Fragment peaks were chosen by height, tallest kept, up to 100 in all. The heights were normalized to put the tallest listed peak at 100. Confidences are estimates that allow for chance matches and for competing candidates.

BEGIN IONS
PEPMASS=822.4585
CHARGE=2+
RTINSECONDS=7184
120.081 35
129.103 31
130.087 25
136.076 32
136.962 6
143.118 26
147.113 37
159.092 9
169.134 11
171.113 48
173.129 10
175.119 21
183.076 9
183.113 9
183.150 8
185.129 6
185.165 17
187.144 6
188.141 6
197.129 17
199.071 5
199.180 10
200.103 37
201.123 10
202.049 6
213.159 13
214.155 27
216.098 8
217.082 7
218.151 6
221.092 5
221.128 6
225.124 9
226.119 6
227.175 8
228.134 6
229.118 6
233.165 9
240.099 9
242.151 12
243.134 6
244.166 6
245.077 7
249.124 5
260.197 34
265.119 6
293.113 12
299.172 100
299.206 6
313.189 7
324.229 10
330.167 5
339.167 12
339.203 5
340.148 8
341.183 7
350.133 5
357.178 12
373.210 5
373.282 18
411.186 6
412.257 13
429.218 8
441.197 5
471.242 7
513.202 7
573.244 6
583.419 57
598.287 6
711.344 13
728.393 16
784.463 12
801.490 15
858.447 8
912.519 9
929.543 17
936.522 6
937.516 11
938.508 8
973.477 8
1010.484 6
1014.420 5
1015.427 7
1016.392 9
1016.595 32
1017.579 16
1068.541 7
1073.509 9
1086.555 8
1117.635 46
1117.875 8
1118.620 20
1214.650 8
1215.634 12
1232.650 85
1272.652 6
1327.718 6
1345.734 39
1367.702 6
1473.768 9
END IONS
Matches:
1) VAQLDTSQW[Dioxidation]PLLLK [probable, 90%]
Modified residues: dioxidation on W9
Molecular formula: C75H122N18O23
Theoretical neutral mass: 1642.8930 Da
Error: +5.7 ppm
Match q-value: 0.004
From protein: H/ACA ribonucleoprotein complex subunit DKC1 (Dkc1, Q9ESX5)
Protein's organism: Mus musculus
Neutral mass: 1642.902 Da
Stretches of unproven order: V1-A2, P10-L11
Peak labels: 299.172 b3, 1232.650 y10, 583.419 y5, 171.113 b2, 1117.635 y9, 1345.734 y11, 200.103 internal-AQ, 147.113 y1, 260.197 y2, 1016.595 y8, 129.103 y1-H2O, 214.155 internal-QL-CO, 143.118 a2, 130.087 y1-NH3, 373.282 y3, 929.543 y7, 728.393 y12-H2O 2+, 801.490 y6, 412.257 b4, 357.178 internal-QLD, 242.151 internal-QL, 784.463 y6-NH3, 1215.634 y10-NH3, 201.123 internal-LD-CO, 199.180 internal-LL-CO, 324.229 internal-PLL, 159.092 immonium W, 912.519 y7-NH3, 1214.650 y10-H2O, 216.098 internal-SQ, 227.175 internal-LL, 313.189 internal-AQL, 217.082 internal-DT, 229.118 internal-LD, 1327.718 y11-H2O, 1367.702 b12-NH3, 330.167 internal-LDT, 199.071 internal-DT-H2O

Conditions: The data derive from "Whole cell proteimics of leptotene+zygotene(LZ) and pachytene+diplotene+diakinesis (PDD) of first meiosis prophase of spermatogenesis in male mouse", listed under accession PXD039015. This sample is of Mus musculus origin. The sample was digested using trypsin. How were the spectra acquired? On Q Exactive Plus, using HCD.